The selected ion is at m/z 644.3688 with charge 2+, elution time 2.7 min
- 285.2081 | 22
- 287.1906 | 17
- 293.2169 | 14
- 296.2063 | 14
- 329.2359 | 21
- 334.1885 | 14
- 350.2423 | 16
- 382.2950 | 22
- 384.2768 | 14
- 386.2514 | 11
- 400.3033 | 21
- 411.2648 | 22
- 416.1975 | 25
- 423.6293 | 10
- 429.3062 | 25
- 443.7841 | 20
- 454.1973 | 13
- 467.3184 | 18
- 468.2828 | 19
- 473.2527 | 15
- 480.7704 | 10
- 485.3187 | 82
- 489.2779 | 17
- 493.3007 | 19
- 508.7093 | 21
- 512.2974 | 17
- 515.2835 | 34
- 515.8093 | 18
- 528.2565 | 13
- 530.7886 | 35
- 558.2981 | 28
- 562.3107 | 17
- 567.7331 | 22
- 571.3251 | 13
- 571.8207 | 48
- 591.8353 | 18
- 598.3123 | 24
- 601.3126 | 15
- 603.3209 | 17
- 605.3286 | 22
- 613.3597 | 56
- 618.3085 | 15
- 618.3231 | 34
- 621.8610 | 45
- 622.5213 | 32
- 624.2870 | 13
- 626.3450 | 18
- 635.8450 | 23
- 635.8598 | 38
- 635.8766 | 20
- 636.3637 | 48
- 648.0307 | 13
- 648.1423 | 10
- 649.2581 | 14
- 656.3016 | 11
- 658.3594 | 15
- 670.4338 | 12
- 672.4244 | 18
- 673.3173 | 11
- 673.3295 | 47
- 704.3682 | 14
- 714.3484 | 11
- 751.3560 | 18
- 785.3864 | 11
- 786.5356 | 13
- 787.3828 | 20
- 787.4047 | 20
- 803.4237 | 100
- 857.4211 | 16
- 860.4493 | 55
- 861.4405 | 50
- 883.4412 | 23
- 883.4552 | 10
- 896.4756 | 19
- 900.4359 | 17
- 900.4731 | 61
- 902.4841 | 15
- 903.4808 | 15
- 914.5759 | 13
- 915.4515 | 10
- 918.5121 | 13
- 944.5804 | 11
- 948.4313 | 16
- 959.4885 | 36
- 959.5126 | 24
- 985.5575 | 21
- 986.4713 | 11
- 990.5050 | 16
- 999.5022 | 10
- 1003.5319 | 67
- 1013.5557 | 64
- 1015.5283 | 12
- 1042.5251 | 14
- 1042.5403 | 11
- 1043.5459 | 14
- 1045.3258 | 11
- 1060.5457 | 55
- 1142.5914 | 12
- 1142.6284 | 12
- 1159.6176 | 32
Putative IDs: {"KVTVGK(cam)DDIQK": "fair", "KVTVGKDD(cam)IQK": "speculative", "KVTVGKD(cam)DIQK": "speculative"}
Organism: Mus musculus
Neutral mass: 1286.723 Da
Matched peaks for the first candidate: 411.2648 (b4-NH3), 468.2828 (b5-NH3), 530.7886 (y9^2+), 562.3107 (b10-H2O^2+), 571.3251 (b10^2+), 618.3085 (y5), 635.8598 (precursor-NH3^2+), 636.3637 (precursor-NH3^2+ iso1), 670.4338 (b6), 803.4237 (y6), 860.4493 (y7), 883.4552 (b8-NH3), 900.4731 (b8), 959.5126 (y8), 1013.5557 (b9), 1042.5403 (y9-H2O), 1043.5459 (y9-NH3), 1060.5457 (y9), 1142.5914 (y10-NH3), 1159.6176 (y10)

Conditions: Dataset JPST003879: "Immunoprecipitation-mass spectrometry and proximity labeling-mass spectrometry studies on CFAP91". Biological source: Mus musculus. Experimental condition: method: nanoLC-MS/MS, timsTOF Pro. The proteins underwent trypsin digestion.